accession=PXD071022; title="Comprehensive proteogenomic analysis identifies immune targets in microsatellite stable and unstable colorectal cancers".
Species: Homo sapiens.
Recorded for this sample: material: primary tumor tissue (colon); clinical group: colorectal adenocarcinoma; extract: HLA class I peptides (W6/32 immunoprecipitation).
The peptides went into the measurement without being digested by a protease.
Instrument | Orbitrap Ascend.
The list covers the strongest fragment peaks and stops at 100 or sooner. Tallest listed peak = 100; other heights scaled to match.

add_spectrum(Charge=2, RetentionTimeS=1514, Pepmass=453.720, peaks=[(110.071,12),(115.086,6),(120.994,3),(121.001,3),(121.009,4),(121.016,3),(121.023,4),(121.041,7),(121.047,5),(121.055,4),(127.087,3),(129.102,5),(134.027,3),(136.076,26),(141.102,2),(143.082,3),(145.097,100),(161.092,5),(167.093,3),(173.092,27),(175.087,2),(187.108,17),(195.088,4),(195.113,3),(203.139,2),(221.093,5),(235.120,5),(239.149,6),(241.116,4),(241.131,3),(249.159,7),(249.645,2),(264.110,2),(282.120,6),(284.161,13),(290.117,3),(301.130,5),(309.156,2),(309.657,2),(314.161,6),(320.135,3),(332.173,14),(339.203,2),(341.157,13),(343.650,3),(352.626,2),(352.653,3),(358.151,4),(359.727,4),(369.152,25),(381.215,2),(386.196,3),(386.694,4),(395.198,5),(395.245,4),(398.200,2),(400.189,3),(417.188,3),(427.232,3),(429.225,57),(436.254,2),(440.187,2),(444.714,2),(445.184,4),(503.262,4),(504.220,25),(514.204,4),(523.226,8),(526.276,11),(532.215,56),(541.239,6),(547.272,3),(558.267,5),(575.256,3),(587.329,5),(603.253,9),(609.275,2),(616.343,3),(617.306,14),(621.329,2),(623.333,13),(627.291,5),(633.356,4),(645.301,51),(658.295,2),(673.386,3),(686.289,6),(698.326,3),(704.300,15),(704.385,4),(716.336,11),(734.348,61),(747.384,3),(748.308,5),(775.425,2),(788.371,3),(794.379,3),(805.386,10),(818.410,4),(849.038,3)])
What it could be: {"TASSGHYIA": "98%"}
Calculated mass: 905.4243 Da
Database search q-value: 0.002
Source protein: Ubiquitin carboxyl-terminal hydrolase 33 (USP33, Q8TEY7)
Location: 668-676
Neutral mass: 905.425 Da
Annotated peaks:
- 145.10: a2
- 734.35: y7
- 173.09: b2
- 136.08: immonium Y
- 369.15: internal SSGH
- 704.30: b7
- 110.07: immonium H
- 716.34: y7-H2O
- 805.39: y8
- 523.23: b6-H2O
- 686.29: b7-H2O
- 282.12: internal SGH
- 541.24: b6
- 503.26: y4
- 445.18: internal SGHY
- 358.15: internal GHY
- 343.65: b7-H2O^2
- 352.65: b7^2
- 400.19: b8-H2O^2
- 444.71: precursor-H2O^2
- 203.14: y2
- 264.11: internal SGH-H2O